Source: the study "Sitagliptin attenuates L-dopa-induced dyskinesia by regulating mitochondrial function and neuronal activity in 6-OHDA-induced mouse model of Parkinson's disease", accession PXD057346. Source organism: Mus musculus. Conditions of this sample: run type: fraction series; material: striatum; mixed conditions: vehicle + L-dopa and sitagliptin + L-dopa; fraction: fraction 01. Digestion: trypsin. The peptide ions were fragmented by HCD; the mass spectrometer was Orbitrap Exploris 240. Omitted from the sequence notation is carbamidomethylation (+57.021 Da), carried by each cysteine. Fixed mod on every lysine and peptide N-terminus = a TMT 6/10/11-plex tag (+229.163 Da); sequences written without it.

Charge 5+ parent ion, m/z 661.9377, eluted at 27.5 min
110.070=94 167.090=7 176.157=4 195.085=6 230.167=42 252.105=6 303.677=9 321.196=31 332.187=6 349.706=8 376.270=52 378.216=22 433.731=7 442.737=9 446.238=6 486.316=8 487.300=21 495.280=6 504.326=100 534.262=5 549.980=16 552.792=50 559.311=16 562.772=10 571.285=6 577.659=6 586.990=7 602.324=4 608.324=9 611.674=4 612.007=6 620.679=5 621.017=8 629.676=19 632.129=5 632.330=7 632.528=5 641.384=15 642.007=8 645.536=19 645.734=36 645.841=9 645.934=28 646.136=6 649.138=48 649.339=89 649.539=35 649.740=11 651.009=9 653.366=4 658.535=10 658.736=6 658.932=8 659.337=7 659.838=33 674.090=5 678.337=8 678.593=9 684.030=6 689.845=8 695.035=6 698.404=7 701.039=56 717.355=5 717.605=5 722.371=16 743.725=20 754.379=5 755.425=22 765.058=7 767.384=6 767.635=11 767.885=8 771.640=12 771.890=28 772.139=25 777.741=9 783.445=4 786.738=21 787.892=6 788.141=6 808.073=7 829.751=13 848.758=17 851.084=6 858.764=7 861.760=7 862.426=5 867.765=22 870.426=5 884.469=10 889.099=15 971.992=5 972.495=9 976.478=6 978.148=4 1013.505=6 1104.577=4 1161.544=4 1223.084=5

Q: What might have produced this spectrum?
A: SEGKEDVDKM(+15.99)QVDQEEGGHQK
Posterior probability: 99%
Runners-up: -

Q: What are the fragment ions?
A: {"immonium H": 110.07, "int. GH-28": 167.09, "int. GH": 195.09, "whole tag": 230.17, "int. GGH": 252.11, "y(3)(2+)": 321.20, "y(4)(2+)": 349.71, "y(1)": 376.27, "y(5)(2+)": 378.22, "y(6)-18(2+)": 433.73, "y(6)(2+)": 442.74, "b(2)": 446.24, "y(2)-18": 486.32, "y(2)-17": 487.30, "b(5)(2+)": 495.28, "y(2)": 504.33, "b(6)(2+)": 552.79, "b(9)(3+)": 559.31, "y(8)-17(2+)": 562.77, "y(8)(2+)": 571.29, "b(7)(2+)": 602.32, "b(10)(3+)": 608.32, "y(3)": 641.38, "p-64(5+)": 649.14, "p-64(5+)+i": 649.34, "p-64(5+)+2i": 649.54, "p-64(5+)+3i": 649.74, "b(11)(3+)": 651.01, "p-17(5+)": 658.54, "p-17(5+)+i": 658.74, "p-17(5+)+2i": 658.93, "b(8)(2+)": 659.84, "y(10)(2+)": 678.34, "b(12)(3+)": 684.03, "y(4)": 698.40, "b(13)(3+)": 722.37, "y(5)": 755.43, "b(14)(3+)": 765.06, "b(15)(3+)": 808.07, "b(16)(3+)": 851.08, "y(6)": 884.47, "b(18)(3+)": 889.10, "y(7)": 1013.51, "b(6)": 1104.58}

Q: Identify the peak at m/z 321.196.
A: Assignment for m/z 321.196: y(3)(2+), i.e. the last 3 residues (HQK), charge 2+.

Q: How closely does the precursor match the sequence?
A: A theoretical m/z of 661.9476 puts the error at -15.0 ppm.

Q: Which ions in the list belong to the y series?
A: y1, y2, y3, y4, y5, y6, y7, y8 and y10.